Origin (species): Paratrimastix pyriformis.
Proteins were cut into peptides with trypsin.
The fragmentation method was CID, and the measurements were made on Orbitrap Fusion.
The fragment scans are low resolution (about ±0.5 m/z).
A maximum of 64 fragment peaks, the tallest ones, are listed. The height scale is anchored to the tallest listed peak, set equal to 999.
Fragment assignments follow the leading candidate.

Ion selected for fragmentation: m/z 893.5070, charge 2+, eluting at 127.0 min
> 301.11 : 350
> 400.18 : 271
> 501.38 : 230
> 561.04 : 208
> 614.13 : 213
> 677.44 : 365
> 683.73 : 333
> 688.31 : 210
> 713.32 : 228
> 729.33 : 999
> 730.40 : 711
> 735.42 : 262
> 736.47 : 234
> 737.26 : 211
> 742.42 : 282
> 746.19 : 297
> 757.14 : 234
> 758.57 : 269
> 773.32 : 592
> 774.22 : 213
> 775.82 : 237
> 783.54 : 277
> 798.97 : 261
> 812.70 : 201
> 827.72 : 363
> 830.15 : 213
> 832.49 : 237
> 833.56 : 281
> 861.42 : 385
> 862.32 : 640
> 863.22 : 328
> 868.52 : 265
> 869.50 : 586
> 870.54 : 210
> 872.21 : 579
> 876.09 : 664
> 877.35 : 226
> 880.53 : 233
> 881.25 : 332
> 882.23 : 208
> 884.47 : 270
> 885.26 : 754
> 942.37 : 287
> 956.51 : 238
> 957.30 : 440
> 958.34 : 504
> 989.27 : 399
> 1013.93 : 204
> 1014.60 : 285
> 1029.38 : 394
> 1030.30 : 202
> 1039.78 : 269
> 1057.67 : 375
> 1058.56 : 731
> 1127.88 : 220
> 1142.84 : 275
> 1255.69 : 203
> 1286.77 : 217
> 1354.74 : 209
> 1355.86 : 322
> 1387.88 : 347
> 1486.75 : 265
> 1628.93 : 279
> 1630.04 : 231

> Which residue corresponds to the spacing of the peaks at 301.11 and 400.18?
Observed difference: 99.07. Matching residue: valine (V). Residue mass: 99.07.

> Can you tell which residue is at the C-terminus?
R (arginine).

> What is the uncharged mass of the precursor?
1784.999 Da, the result of (m/z minus 1.00728) times 2.

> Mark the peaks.
- 773.32: y6+
- 1057.67: y9+ +QGV
- 301.11: b1+ +(tmt)-A
- 400.18: b2+ +V
- 501.38: b3+ +T
- 729.33: b5+ +LD
- 1354.74: b11+
- 884.47: precursor-H2O++
- 774.22: y6+ isotope

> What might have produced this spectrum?
(tmt)-AVTLDQGVIVEAWR 0.99

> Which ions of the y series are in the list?
y6 and y9.

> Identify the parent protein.
beta-N-acetylhexosaminidase (PAPYR_6634, A0ABQ8UIR0), residues 404 to 417 (other genes whose proteins hold it: 1).

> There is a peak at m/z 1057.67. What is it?
m/z 1057.67 is assigned as y9+, that is, the last 9 residues (QGVIVEAWR), charge 1+.